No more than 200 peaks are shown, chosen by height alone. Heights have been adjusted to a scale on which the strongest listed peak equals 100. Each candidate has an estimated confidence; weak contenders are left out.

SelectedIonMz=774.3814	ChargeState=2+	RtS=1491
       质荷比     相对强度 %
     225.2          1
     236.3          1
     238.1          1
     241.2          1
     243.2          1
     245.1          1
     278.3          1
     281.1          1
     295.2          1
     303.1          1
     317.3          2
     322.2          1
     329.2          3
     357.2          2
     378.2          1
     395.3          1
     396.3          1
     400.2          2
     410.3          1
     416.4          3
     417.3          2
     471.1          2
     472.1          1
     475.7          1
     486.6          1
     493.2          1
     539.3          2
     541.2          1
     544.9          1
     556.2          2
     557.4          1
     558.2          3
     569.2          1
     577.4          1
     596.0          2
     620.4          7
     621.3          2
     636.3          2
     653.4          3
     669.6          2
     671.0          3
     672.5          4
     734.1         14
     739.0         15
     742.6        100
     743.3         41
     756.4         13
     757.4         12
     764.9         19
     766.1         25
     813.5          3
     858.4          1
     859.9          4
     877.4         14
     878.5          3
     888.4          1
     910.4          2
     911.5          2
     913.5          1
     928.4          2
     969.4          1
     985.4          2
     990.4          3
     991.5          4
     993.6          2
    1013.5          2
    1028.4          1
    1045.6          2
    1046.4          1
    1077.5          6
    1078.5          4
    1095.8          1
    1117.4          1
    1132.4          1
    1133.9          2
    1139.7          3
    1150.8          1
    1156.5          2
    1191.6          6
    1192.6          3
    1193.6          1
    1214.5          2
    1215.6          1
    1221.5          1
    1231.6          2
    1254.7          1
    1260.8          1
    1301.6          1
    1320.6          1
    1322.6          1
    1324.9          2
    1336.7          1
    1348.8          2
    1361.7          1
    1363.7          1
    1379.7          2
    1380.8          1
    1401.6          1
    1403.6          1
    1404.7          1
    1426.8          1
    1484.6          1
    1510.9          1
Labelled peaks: 764.9 is prec-H2O 2+; 739.0 is y14 2+; 877.4 is y8; 620.4 is y6; 1191.6 is y11; 1077.5 is y10; 1078.5 is y10 13C; 878.5 is y8 13C; 653.4 is b7-H2O; 1192.6 is y11 13C; 990.4 is y9; 329.2 is a4; 558.2 is b6; 416.4 is y4; 621.3 is y6 13C; 928.4 is b9; 1231.6 is b12; 317.3 is y3
Hits:
1) APGMNSIEQGM[+15.9949]VGLK [0.99]
Formula: C64H110N18O22S2; Calculated mass: 1546.7483 Da; Measured neutral mass: 1546.748 Da

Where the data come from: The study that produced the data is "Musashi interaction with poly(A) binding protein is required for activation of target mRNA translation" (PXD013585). The sample comes from Xenopus laevis. Oocytes injected with GST-XMsi1 or GST mRNA, glutathione sepharose pull-down, NuPAGE SDS-PAGE, in-gel trypsin digestion; nanoAcquity reverse-phase nanoLC, 40 min gradient, LTQ Orbitrap Velos, CID top-15 data-dependent MS/MS. Conditions of this sample: material: oocytes; extract: glutathione pull-down, in-gel tryptic digest. The peptides come from proteins digested with trypsin. Note that the instrument was LTQ Orbitrap Velos. Fragment masses are of low resolution, good to about 0.5 m/z.